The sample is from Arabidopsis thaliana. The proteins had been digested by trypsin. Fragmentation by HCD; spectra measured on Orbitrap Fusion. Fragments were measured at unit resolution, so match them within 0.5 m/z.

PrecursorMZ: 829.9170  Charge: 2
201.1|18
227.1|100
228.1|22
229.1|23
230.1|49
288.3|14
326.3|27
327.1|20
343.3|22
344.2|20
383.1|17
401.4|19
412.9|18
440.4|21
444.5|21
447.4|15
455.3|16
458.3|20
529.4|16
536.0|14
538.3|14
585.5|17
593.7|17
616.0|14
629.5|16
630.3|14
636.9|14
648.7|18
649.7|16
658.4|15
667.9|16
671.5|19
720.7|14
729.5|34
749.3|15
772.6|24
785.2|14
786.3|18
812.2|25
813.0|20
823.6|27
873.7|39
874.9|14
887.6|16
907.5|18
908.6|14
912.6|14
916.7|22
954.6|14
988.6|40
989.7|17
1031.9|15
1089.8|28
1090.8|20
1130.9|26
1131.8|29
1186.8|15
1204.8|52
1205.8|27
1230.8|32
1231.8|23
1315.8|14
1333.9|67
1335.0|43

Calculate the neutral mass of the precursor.
Using (m/z − 1.00728) × 2, the mass is 1657.819 Da.

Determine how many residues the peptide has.
Peptide length = 15 residues.

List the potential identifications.
LIVEDTDTSRPNDIA
Probability: 0.99
Other possibilities: none in contention

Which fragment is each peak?
y(5) (529.4); y(7) (772.6); y(8) (873.7); y(9) (988.6); y(10) (1089.8); y(11) (1204.8); y(12) (1333.9); b(2) (227.1); b(3) (326.3); b(4) (455.3); b(6) (671.5); b(8) (887.6); b(10) (1130.9); y(11)-18 (1186.8); y(12)-18 (1315.8); y(9) M+1 (989.7); y(10) M+1 (1090.8); y(11) M+1 (1205.8); y(12) M+1 (1335.0)